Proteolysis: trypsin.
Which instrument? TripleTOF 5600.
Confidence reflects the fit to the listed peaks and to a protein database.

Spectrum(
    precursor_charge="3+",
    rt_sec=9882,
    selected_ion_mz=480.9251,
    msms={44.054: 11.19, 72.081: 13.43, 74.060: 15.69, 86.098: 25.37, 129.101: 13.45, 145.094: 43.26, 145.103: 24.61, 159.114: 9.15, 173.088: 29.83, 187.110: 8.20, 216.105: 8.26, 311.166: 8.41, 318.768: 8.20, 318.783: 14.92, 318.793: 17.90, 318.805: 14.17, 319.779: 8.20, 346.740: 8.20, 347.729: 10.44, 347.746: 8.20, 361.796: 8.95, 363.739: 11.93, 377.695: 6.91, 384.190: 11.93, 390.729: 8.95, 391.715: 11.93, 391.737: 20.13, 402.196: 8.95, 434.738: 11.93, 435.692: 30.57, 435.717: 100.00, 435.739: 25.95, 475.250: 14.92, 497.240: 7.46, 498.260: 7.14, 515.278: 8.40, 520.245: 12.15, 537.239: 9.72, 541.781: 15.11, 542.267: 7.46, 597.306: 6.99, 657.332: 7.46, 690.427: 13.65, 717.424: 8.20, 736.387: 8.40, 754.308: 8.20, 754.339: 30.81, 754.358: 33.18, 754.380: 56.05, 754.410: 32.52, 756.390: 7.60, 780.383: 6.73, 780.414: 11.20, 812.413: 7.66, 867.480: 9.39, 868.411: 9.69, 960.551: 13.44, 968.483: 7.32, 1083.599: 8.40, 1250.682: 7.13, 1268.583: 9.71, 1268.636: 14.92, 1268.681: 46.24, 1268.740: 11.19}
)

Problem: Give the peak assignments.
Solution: y1^2 +K 74.060, y3^2 +AA 145.094, y7 657.332, y8 +P 754.380, y8^2 377.695, y9 +I 867.480, y10 +T 968.483, y11^2 +N 541.781, y13 +SV 1268.681, b2 +TA 173.088, y1-H2O 129.101, y8-H2O 736.387, y13-H2O 1250.682, parent-NH3^3 475.250, int SVNT 402.196, int PHSSGA 537.239, imm. V 72.081, imm. L/I 86.098

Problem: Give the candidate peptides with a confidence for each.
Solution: TASVNTIPHSSGAAK
Estimated probability: 99%
Next best: n/a

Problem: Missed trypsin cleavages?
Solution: Missed cleavages: none.

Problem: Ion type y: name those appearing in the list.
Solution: y1, y3, y7, y8, y9, y10, y11 and y13.

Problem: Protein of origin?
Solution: Glyceraldehyde-3-phosphate dehydrogenase (gap, A0A073JNQ8, Limosilactobacillus reuteri), residues 202 to 216; the same sequence is also encoded elsewhere (other genes: 1).